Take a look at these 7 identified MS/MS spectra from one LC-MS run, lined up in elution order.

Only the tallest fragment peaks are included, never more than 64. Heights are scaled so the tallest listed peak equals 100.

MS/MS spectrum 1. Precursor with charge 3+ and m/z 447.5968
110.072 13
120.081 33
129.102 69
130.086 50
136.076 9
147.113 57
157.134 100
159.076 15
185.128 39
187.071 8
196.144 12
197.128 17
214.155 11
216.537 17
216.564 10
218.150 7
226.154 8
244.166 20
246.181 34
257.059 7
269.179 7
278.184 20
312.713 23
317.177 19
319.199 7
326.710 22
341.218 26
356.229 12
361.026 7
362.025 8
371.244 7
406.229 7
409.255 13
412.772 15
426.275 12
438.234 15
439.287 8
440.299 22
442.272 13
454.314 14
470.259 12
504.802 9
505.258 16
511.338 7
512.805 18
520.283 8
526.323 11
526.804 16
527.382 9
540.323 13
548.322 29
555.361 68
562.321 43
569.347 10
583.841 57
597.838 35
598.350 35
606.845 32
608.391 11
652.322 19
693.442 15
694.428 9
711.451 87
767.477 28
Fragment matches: 129.102 -> y_1-18, 130.086 -> y_1-17, 147.113 -> y_1, 159.076 -> a_2, 187.071 -> b_2, 218.150 -> y_2, 406.229 -> b_7^2, 409.255 -> y_11^3, 470.259 -> b_8^2, 512.805 -> y_9-17^2, 526.804 -> b_9^2, 562.321 -> b_10^2, 569.347 -> y_10-17^2, 597.838 -> b_11^2
Proposed sequence: DALQRARQIAAK
Est. probability: 99%
Modified residues: none
Chemical formula: C56H101N21O17
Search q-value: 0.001

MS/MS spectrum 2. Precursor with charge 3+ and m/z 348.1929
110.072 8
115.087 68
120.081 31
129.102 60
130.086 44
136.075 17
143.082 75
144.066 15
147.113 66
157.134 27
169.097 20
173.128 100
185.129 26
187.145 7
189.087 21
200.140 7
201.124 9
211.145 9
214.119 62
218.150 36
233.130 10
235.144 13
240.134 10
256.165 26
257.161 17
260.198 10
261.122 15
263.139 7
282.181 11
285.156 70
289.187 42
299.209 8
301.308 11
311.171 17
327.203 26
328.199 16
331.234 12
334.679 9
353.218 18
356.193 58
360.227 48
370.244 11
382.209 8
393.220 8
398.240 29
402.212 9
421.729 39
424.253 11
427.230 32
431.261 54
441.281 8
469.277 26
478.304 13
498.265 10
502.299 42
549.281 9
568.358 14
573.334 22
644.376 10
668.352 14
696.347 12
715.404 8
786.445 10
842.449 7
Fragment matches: 120.081 -> Imm-F, 129.102 -> y_1-18, 130.086 -> y_1-17, 147.113 -> y_1, 173.128 -> a_2, 201.124 -> b_2, 240.134 -> b_3-18, 393.220 -> y_6^2, 402.212 -> internal-GSTR, 421.729 -> y_7^2, 842.449 -> y_7
Proposed sequence: SLGSTRFFK
Est. probability: 90%
Modified residues: none
Chemical formula: C48H75N13O13
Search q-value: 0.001
Another precursor seems to contribute: AAIAAAAAAAAAK [z=3] - 143.082 -> b_2, 218.150 -> y_2, 256.165 -> b_3, 289.187 -> y_3, 327.203 -> b_4, 360.227 -> y_4, 398.240 -> b_5, 431.261 -> y_5, 469.277 -> b_6, 502.299 -> y_6, 573.334 -> y_7, 644.376 -> y_8, 786.445 -> y_10

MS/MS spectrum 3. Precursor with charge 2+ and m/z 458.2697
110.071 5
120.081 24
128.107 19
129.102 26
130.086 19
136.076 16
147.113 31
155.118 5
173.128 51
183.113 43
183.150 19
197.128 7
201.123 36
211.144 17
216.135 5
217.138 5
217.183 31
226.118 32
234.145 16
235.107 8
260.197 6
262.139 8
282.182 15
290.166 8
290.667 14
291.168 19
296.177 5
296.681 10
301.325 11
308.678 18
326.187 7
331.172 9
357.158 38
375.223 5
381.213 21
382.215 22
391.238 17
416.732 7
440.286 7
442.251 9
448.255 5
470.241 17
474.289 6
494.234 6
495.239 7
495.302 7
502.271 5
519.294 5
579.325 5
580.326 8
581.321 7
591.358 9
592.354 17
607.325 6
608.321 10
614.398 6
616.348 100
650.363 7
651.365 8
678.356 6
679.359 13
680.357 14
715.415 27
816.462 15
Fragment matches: 129.102 -> y_1-18, 130.086 -> y_1-17, 147.113 -> y_1, 173.128 -> a_2, 183.113 -> b_2-18, 201.123 -> b_2, 260.197 -> y_2, 282.182 -> b_3-18, 308.678 -> y_5^2, 357.158 -> internal-PQM, 391.238 -> y_3, 470.241 -> internal-PQMI, 502.271 -> y_4-17, 519.294 -> y_4, 616.348 -> y_5, 715.415 -> y_6, 816.462 -> y_7
Proposed sequence: VTVPQMIK
Est. probability: 99%
Modified residues: none
Chemical formula: C41H74N10O11S
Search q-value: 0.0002

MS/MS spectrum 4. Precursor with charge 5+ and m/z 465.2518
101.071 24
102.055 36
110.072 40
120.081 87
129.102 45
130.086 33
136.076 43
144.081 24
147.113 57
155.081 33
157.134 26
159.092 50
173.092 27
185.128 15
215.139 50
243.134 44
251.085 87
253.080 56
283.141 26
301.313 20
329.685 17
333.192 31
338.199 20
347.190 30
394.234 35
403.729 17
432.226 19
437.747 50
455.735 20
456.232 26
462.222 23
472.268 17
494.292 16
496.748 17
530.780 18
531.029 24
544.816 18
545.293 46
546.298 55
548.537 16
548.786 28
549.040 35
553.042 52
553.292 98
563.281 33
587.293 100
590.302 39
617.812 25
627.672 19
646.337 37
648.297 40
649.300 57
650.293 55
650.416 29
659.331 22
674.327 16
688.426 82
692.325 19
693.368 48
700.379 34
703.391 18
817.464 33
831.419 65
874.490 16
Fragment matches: 101.071 -> Imm-Q, 102.055 -> Imm-E, 110.072 -> Imm-H, 120.081 -> Imm-F, 129.102 -> y_1-18, 130.086 -> y_1-17, 147.113 -> y_1, 157.134 -> a_2, 185.128 -> b_2, 394.234 -> y_6^2, 432.226 -> b_7^2, 437.747 -> y_7^2, 494.292 -> y_8^2, 544.816 -> y_9^2, 553.292 -> b_9^2, 617.812 -> b_10^2, 627.672 -> y_15^3, 659.331 -> b_16^3, 874.490 -> y_7
Proposed sequence: LAEQHRQIEETLSHFRLSK
Est. probability: 99%
Modified residues: none
Chemical formula: C101H164N32O31
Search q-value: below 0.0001
Another precursor seems to contribute: ATRFNLETEWK [z=3] - 173.092 -> b_2, 333.192 -> y_2, 563.281 -> y_4, 590.302 -> b_5, 692.325 -> y_5, 703.391 -> b_6

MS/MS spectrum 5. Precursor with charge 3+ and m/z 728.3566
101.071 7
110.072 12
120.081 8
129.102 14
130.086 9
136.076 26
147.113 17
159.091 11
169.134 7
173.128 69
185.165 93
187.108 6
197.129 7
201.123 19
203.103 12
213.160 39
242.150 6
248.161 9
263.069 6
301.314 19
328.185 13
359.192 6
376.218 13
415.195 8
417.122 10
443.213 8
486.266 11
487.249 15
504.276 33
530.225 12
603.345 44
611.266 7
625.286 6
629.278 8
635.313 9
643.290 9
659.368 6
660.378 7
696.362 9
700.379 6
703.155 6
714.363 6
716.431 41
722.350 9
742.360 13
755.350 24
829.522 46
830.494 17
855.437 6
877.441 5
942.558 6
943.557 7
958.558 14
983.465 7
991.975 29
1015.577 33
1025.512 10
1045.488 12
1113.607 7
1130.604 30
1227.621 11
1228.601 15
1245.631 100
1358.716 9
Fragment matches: 101.071 -> Imm-Q, 110.072 -> Imm-H, 129.102 -> y_1-18, 130.086 -> y_1-17, 147.113 -> y_1, 159.091 -> Imm-W, 173.128 -> a_2, 201.123 -> b_2, 722.350 -> parent-18^3, 755.350 -> y_6, 877.441 -> y_14^2, 991.975 -> y_16^2, 1113.607 -> b_10
Proposed sequence: TVNDELRATIWEPQHMDK
Est. probability: 90%
Modified residues: none
Chemical formula: C94H147N27O31S
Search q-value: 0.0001

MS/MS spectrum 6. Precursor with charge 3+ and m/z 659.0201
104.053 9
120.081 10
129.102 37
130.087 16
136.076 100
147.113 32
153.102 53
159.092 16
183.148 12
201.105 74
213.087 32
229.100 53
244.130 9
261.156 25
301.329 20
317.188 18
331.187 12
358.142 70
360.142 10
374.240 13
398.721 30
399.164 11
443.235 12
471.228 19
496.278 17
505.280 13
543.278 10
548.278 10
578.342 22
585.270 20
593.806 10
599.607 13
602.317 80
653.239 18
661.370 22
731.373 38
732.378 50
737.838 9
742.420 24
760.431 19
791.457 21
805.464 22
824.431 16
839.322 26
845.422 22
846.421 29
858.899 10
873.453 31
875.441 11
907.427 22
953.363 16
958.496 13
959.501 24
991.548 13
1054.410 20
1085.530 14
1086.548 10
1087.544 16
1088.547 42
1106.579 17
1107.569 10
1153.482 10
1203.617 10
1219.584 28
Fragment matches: 120.081 -> Imm-F, 129.102 -> y_1-18, 130.087 -> y_1-17, 147.113 -> y_1, 543.278 -> b_9^2, 578.342 -> y_4, 791.457 -> y_6, 873.453 -> b_7, 1085.530 -> b_9
Proposed sequence: VQFRDLNPDVNVFQRK
Est. probability: 90%
Modified residues: none
Chemical formula: C88H139N27O25
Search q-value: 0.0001

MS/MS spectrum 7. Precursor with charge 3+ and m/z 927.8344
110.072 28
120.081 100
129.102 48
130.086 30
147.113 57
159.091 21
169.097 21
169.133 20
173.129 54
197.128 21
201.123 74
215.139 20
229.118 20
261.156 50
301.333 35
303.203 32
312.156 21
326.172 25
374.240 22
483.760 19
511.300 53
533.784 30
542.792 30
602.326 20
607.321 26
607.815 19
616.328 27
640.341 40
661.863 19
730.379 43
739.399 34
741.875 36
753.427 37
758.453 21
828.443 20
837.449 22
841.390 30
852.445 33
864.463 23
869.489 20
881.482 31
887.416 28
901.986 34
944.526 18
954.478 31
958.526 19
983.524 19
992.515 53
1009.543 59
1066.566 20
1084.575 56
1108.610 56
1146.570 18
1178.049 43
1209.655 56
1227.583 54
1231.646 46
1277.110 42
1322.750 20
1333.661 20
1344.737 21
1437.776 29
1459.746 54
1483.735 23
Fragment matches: 110.072 -> Imm-H, 120.081 -> Imm-F, 129.102 -> y_1-18, 130.086 -> y_1-17, 147.113 -> y_1, 173.129 -> a_2, 197.128 -> internal-LT-18, 201.123 -> b_2, 215.139 -> internal-LT, 229.118 -> internal-LD, 261.156 -> y_2, 312.156 -> y_5-17^2, 374.240 -> y_3, 483.760 -> b_9-17^2, 511.300 -> y_4, 533.784 -> b_10-18^2, 542.792 -> b_10^2, 607.321 -> b_11-18^2, 607.815 -> b_11-17^2, 616.328 -> b_11^2, 640.341 -> y_5, 730.379 -> b_13^2, 753.427 -> y_6, 828.443 -> b_15-18^2, 837.449 -> b_15^2, 864.463 -> y_7-17, 869.489 -> b_8, 881.482 -> y_7, 983.524 -> b_9, 992.515 -> y_8-17, 1009.543 -> y_8, 1066.566 -> b_10-18, 1084.575 -> b_10, 1108.610 -> y_9, 1209.655 -> y_10, 1231.646 -> b_11, 1322.750 -> y_11, 1344.737 -> b_12, 1437.776 -> y_12, 1459.746 -> b_13
Proposed sequence: SLIGVRNENTFLDLTVQQIEHLNK
Est. probability: 99%
Modified residues: none
Chemical formula: C122H201N35O39
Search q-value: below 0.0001

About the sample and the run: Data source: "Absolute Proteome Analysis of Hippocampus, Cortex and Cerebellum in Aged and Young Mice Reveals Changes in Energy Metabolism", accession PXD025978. The origin of the sample is Mus musculus. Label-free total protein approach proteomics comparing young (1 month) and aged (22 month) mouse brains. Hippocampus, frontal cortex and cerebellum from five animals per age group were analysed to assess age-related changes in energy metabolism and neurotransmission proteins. The sample: strain: C57BL/10J; extract: SDS lysate, MED FASP LysC and trypsin digest. The peptides result from digestion with trypsin. Mass spectrometer Q Exactive HF, fragmentation HCD.